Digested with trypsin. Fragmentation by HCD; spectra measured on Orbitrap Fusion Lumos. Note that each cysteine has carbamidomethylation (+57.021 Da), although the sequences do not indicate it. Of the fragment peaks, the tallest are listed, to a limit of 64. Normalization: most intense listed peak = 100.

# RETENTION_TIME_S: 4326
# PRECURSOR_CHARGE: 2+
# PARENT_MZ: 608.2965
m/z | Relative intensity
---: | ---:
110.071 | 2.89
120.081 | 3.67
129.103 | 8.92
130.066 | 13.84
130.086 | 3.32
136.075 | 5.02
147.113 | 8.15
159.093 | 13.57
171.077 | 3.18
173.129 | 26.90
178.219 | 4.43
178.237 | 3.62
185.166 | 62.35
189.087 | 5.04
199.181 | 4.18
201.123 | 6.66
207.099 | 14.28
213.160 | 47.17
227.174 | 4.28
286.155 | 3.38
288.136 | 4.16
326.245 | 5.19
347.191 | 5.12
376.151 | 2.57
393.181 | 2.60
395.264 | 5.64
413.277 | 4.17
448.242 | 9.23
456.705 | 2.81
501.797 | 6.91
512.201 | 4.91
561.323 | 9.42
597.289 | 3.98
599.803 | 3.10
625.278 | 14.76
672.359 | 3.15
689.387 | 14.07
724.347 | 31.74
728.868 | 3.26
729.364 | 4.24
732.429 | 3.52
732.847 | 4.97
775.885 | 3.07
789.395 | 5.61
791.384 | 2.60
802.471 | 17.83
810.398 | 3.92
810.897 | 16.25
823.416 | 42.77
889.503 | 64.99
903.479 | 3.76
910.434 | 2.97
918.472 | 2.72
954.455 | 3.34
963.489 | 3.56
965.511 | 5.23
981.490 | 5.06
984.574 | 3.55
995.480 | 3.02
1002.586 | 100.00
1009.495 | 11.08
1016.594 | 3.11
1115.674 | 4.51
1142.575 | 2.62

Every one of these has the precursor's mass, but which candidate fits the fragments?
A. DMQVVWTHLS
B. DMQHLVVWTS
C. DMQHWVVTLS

The peptide is DMQHLVVWTS (B). The matched b and y ions number 0 for A, 6 for B and 1 for C.

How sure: very high, 99%
Peak labels: y2 at 207.099, y3 at 393.181, b5 at 625.278, b6 at 724.347, b7 at 823.416, b8 at 1009.495, y2-H2O at 189.087, imm H at 110.071, imm W at 159.093